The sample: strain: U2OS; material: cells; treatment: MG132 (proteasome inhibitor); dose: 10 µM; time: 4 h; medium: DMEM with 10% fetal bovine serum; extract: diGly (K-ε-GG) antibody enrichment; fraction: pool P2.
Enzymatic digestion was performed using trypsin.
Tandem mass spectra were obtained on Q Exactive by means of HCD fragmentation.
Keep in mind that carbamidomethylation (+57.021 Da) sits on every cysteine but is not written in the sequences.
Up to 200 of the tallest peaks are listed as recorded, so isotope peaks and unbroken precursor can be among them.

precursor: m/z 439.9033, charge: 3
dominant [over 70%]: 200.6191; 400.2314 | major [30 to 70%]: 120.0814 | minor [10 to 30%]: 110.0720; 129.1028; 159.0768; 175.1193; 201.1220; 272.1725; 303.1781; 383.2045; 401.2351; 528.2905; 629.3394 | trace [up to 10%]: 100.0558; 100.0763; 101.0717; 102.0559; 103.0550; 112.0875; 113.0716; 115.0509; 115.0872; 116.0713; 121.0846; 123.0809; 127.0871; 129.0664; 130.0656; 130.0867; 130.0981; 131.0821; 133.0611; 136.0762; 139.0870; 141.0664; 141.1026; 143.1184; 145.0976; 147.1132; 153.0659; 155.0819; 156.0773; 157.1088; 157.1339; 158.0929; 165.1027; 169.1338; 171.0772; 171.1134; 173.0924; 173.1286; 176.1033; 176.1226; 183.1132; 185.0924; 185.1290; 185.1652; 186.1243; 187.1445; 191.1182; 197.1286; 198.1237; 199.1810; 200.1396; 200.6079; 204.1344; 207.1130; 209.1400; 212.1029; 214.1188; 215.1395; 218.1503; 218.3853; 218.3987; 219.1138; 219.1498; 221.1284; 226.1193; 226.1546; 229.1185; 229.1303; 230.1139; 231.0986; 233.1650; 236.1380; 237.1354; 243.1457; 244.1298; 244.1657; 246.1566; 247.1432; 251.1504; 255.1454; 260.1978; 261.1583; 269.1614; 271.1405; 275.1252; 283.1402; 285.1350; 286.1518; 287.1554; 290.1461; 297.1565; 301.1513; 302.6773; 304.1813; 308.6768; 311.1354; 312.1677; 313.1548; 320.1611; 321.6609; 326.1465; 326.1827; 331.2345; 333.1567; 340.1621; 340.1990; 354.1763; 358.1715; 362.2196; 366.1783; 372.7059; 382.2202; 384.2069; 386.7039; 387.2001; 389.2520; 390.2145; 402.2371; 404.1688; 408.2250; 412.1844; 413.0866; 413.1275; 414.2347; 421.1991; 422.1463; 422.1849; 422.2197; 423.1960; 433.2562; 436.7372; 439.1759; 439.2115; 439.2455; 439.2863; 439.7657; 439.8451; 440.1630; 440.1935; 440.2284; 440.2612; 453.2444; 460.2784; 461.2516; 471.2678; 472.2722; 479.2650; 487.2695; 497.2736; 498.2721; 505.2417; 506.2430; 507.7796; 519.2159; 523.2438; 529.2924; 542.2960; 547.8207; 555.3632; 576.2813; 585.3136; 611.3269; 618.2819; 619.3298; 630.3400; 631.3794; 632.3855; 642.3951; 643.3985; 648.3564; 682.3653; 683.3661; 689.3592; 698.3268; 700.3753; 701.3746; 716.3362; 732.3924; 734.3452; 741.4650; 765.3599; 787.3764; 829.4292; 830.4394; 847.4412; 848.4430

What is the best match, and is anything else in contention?
1. IDK(+114.04)FATGAPGAR 99%

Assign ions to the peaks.
- y1, 175.1193
- y2, 246.1566
- y3, 303.1781
- y4, 400.2314
- y4^2, 200.6191
- y5, 471.2678
- y5^2, 236.1380
- y6, 528.2905
- y7, 629.3394
- y8, 700.3753
- b2, 229.1185
- b5, 689.3592
- y1-H2O, 157.1088
- y1-NH3, 158.0929
- y2-NH3, 229.1303
- y3-NH3, 286.1518
- y4-H2O, 382.2202
- y4-NH3, 383.2045
- y7-H2O, 611.3269
- y8-H2O, 682.3653
- b3-H2O, 453.2444
- b4-NH3^2, 301.1513
- b6-H2O^2, 386.7039
- b6-NH3^2, 387.2001
- b7-H2O, 829.4292
- internal GA-CO, 101.0717
- internal PG-CO, 127.0871
- internal GA, 129.0664
- internal TG-CO, 131.0821
- internal TG-H2O, 141.0664
- internal AT-CO, 145.0976
- internal PG, 155.0819
- internal TG, 159.0768
- internal AT, 173.0924
- internal FA-CO, 191.1182
- internal ATG-H2O, 212.1029
- internal FA, 219.1138
- internal GAP, 226.1193
- internal ATG, 230.1139
- internal GAPG, 283.1402
- internal APGA, 297.1565
- internal FAT, 320.1611
- internal DK(+114.04), 358.1715
- internal K(+114.04)F-CO, 362.2196
- internal K(+114.04)F, 390.2145
- internal K(+114.04)FA, 461.2516
- internal DK(+114.04)F, 505.2417
- internal DK(+114.04)FA, 576.2813
- Imm-R-NH3, 112.0875
- Imm-F, 120.0814
- Imm-F+i, 121.0846
- y1+i, 176.1226
- y4^2+i, 201.1220
- y3-NH3+i, 287.1554
- y3+i, 304.1813
- y4-NH3+i, 384.2069
- y4+i, 401.2351
- y4+2i, 402.2371
- y5+i, 472.2722
- internal DK(+114.04)F+i, 506.2430
- y6+i, 529.2924
- y7+i, 630.3400
- y8-H2O+i, 683.3661
- y8+i, 701.3746
- b7-H2O+i, 830.4394